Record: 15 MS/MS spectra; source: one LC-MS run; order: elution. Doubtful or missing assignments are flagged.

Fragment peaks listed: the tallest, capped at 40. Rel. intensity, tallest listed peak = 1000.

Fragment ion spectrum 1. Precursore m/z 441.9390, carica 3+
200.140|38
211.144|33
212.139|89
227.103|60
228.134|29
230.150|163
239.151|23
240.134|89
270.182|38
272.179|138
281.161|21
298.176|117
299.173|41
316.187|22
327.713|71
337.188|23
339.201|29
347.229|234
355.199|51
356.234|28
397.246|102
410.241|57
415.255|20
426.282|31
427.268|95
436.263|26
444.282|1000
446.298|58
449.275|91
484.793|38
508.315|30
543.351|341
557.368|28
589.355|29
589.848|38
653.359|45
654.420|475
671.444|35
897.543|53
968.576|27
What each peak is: {"347.229": "y2", "446.298": "y3", "543.351": "y4", "272.179": "y4 2+", "671.444": "y5", "897.543": "y7", "449.275": "y7 2+", "968.576": "y8", "484.793": "y8 2+", "356.234": "b3", "427.268": "b4", "653.359": "b6", "589.355": "b10 2+", "654.420": "y5-NH3", "327.713": "y5-NH3 2+", "589.848": "y10-NH3 2+", "239.151": "b2-H2O", "240.134": "b2-NH3", "339.201": "b3-NH3", "410.241": "b4-NH3", "436.263": "prec-NH3 3+", "200.140": "QV-CO internal", "227.103": "PE internal", "228.134": "QV internal", "299.173": "QVA internal", "337.188": "PEK-H2O internal", "355.199": "PEK internal", "397.246": "PVK[+72.0211] internal"}
Match: KQVAPEKPVK[+72.0211]K, 70%

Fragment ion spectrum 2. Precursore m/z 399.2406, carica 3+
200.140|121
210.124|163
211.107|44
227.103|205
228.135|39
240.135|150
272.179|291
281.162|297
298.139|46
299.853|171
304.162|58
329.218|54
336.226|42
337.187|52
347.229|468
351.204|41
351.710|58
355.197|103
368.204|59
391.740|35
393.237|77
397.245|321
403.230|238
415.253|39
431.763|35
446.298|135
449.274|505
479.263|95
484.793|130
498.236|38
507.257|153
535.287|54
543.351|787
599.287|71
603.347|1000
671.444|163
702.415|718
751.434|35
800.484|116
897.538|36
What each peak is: {"347.229": "y2", "446.298": "y3", "543.351": "y4", "272.179": "y4 2+", "671.444": "y5", "336.226": "y5 2+", "800.484": "y6", "897.538": "y7", "449.274": "y7 2+", "299.853": "y7 3+", "484.793": "y8 2+", "228.135": "b2", "329.218": "y2-H2O", "391.740": "y6-H2O 2+", "210.124": "b2-H2O", "211.107": "b2-NH3", "281.162": "b3-H2O", "507.257": "b5-H2O", "200.140": "a2", "393.237": "prec-H2O 3+", "227.103": "PE internal", "298.139": "APE internal", "337.187": "PEK-H2O internal", "355.197": "PEK internal", "397.245": "PVK[+72.0211] internal", "751.434": "PEKPVK[+72.0211] internal"}
Match: QVAPEKPVK[+72.0211]K, 70%; alternatively QVAPEKPVKK[+72.0211], 5%

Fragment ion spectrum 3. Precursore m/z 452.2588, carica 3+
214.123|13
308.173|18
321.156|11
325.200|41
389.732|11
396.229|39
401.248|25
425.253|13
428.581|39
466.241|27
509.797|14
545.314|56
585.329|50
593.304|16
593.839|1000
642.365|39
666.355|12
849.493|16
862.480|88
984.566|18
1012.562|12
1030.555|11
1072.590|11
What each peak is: {"466.241": "y4", "666.355": "y5", "862.480": "y7", "509.797": "y8 2+", "545.314": "y9 2+", "593.839": "y10 2+", "396.229": "y10 3+", "642.365": "y11 2+", "428.581": "y11 3+", "321.156": "y2-NH3", "1072.590": "y9-NH3", "585.329": "y10-NH3 2+", "325.200": "PAR internal"}
Match: APPARPVK[+72.0211]GAYR, 90%
Elemental formula: C61H99N19O16
From protein: KH domain-containing, RNA-binding, signal transduction-associated protein 1 (KHDRBS1, Q07666)
Location: 425-436
Protein's organism: Homo sapiens
Residues whose order the peaks leave open: P6-V7, G9-R12

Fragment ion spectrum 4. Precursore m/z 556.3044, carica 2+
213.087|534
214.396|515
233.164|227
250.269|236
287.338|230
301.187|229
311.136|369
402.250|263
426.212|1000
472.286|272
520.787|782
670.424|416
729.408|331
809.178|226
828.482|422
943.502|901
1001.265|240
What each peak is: {"301.187": "y3", "729.408": "y6", "828.482": "y7", "943.502": "y8", "520.787": "y9 2+", "426.212": "b8-NH3 2+", "213.087": "PD internal"}
Match: APDVDIK[+72.0211]GPK, 85%
Elemental formula: C49H82N12O17
From protein: Neuroblast differentiation-associated protein AHNAK (AHNAK, Q09666)
Location: 1482-1491
Protein's organism: Homo sapiens
Residues whose order the peaks leave open: D5-K7, G8-K10

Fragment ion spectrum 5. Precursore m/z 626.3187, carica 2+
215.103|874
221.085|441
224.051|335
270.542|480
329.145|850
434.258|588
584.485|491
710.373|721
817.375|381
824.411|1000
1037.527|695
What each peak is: {"434.258": "y3", "710.373": "y5", "824.411": "y6", "1037.527": "y8", "215.103": "b2", "329.145": "b3"}
Match: DVNVNFEK[+72.0211]SK, 70%

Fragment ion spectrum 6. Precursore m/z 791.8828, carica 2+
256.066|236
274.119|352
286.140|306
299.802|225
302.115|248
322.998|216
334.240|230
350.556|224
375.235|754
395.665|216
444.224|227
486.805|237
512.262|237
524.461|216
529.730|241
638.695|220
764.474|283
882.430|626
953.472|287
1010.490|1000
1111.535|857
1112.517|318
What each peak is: {"375.235": "y2", "882.430": "y6", "953.472": "y7", "1010.490": "y8", "1111.535": "y9", "286.140": "b3", "274.119": "DW-CO internal", "302.115": "DW internal"}
Match: VADWTGATYQDK[+72.0211]R, 75%

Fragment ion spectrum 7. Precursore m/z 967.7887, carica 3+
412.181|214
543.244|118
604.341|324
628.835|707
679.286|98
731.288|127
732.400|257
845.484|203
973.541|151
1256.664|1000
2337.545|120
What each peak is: {"604.341": "y4", "732.400": "y5", "845.484": "y6", "973.541": "y7", "1256.664": "y10", "628.835": "y10 2+", "543.244": "b5", "412.181": "PGEQ internal"}
Match: LEDGQTADGQTEEAAEPGEQLQTQK[+72.0211]R, 40%

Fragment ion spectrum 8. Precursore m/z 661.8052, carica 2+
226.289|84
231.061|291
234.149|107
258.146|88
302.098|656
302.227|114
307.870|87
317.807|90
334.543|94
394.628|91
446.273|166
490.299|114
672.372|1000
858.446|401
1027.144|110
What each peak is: {"446.273": "y3", "672.372": "y5", "858.446": "y6", "231.061": "b2", "302.098": "b3"}
Match: DDAYWPEAK[+72.0211]R, 75%

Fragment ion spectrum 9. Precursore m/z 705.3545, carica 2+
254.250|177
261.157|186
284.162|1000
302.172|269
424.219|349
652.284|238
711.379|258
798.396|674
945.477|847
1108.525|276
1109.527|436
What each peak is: {"261.157": "y2", "424.219": "y3", "711.379": "y5", "798.396": "y6", "945.477": "y7", "1108.525": "y8", "302.172": "b3", "284.162": "b3-H2O"}
Match: TSLYFSSK[+72.0211]YNK, 90%
Elemental formula: C65H96N14O21
From protein: Methyl-CpG-binding domain protein 4 (MBD4, O95243)
Location: 414-424
Protein's organism: Homo sapiens
Residues whose order the peaks leave open: T1-L3, S7-K8, N10-K11

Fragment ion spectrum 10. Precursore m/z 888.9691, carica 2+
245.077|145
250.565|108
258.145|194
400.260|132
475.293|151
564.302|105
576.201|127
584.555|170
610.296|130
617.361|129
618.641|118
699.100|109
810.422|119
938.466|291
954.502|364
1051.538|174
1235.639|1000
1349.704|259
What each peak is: {"610.296": "y5", "810.422": "y6", "938.466": "y7", "1051.538": "y8", "1235.639": "y10", "1349.704": "y11", "258.145": "b3"}
Match: VASGLNPSIQK[+72.0211]ASNYR, 40%

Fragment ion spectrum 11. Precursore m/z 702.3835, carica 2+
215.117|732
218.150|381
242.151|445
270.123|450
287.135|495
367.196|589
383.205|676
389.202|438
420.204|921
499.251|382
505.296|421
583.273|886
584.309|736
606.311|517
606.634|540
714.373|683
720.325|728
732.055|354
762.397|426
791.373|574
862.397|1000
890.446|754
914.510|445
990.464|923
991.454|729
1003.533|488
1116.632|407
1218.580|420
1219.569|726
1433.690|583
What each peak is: {"218.150": "y2", "505.296": "y4", "762.397": "y6", "890.446": "y7", "1003.533": "y8", "1116.632": "y9", "270.123": "b2-H2O", "383.205": "b3-H2O", "499.251": "LQEQ internal"}
Match: WTLLQEQK[+72.0211]SAK, 70%; alternatively WTLLQEQKSAK[+72.0211], 15%
From protein: Keratin, type II cytoskeletal 7 (KRT7, P08729)
Location: 123-133
Protein's organism: Homo sapiens

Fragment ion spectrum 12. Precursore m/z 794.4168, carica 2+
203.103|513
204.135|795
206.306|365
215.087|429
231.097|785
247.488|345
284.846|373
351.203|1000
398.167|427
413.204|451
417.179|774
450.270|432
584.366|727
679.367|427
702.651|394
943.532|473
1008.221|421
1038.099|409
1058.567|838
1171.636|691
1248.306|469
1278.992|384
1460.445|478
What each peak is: {"204.135": "y2", "351.203": "y3", "450.270": "y4", "943.532": "y8", "1058.567": "y9", "1171.636": "y10", "679.367": "y11 2+", "231.097": "b2", "417.179": "b3", "203.103": "a2"}
Match: TEWLDGK[+72.0211]HVVFGK, 70%

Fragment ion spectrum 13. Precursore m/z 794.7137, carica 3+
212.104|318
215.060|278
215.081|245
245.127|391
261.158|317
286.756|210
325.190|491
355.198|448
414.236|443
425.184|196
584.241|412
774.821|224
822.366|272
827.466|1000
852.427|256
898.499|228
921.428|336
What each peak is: {"261.158": "y2", "827.466": "y7", "414.236": "y7 2+", "898.499": "y8", "822.366": "b7", "921.428": "b8", "212.104": "PN internal", "325.190": "PNI internal"}
Match: YGK[+72.0211]DATNVGDEGGFAPNILENK isolated at M+1, 40%

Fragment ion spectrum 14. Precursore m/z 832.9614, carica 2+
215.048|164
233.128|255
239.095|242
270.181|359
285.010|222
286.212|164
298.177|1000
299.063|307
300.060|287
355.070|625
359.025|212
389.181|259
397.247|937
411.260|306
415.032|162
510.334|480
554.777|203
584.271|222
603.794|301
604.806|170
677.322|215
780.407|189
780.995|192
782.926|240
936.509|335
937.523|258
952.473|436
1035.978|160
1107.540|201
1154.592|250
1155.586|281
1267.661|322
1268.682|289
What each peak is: {"936.509": "y8", "782.926": "y13 2+", "397.247": "b3", "510.334": "b4", "1154.592": "b10", "1267.661": "b11", "411.260": "PK[+72.0211]I internal", "1155.586": "b10 isotope"}
Match: VPK[+72.0211]ISMPDVDLHLK isolated at M+1, 40%

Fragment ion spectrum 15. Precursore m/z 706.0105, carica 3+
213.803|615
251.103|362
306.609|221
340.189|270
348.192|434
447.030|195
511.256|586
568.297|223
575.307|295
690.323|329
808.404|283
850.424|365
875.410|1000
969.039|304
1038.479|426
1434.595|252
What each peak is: {"575.307": "y5", "690.323": "y6", "875.410": "y8", "1038.479": "y9", "348.192": "b2", "511.256": "b3", "850.424": "b6", "340.189": "PLE internal", "568.297": "PLEID internal"}
Match: K[+72.0211]FYPLEIDYGQDEEAVK, 40%

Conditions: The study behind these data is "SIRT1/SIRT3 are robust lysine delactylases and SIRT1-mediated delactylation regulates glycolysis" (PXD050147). Biological source: Homo sapiens. HepG2 cell lysates were digested in solution with trypsin. Peptides were enriched with pan anti-Kla or pan anti-Kac antibody beads in NETN buffer, eluted with 0.1% TFA, and analysed label-free on a Q Exactive HF. Recorded for this sample: strain: HepG2; material: cells; health: hepatoblastoma; genotype: SIRT1 knockout; extract: lysine lactylation peptide enrichment (pan anti-Kla). The peptides come from proteins digested with trypsin. Which instrument and fragmentation? Q Exactive HF and HCD.